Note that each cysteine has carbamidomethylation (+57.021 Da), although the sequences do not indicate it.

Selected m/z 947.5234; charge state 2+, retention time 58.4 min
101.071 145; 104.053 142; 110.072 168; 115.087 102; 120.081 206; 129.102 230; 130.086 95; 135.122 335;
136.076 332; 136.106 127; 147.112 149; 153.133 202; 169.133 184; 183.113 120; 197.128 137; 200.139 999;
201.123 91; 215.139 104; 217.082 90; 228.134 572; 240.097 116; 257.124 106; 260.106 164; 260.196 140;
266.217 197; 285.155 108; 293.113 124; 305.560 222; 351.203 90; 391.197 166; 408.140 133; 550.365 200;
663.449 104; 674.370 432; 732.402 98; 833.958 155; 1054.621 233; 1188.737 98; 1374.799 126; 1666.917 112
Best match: NIYEDAK(+6)YDIIGNILK(+6), 99%
Elemental formula: C74[13C]12H136N20O27 | Monoisotopic mass: 1893.0286 Da | Bond coverage: 9 of 15 | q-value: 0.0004 | Protein: Neutrophilic granule protein (Ngp, O08692) | Position in protein: 150-165 | Precursor neutral mass: 1893.032 Da | Order taken from the database: N1-I2, D5-A6, Y8-I10, G12-I14
Annotated peaks: y1 (153.133), y2 (266.217), y5 (550.365), y6 (663.449), y9 (1054.621), y10 (1188.737), y12 (1374.799), y14 (1666.917), y14 2+ (833.958), b2 (228.134), b3 (391.197), y1-H2O (135.122), y1-NH3 (136.106), a2 (200.139), int. IGN (285.155), int. YE (293.113), int. YED (408.140), Y immonium (136.076)

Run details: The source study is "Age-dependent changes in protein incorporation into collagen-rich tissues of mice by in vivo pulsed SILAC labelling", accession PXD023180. The sample comes from Mus musculus. Sample details: treatment: pulsed SILAC heavy lysine diet. Protease for the digest: trypsin. Fragmentation | HCD.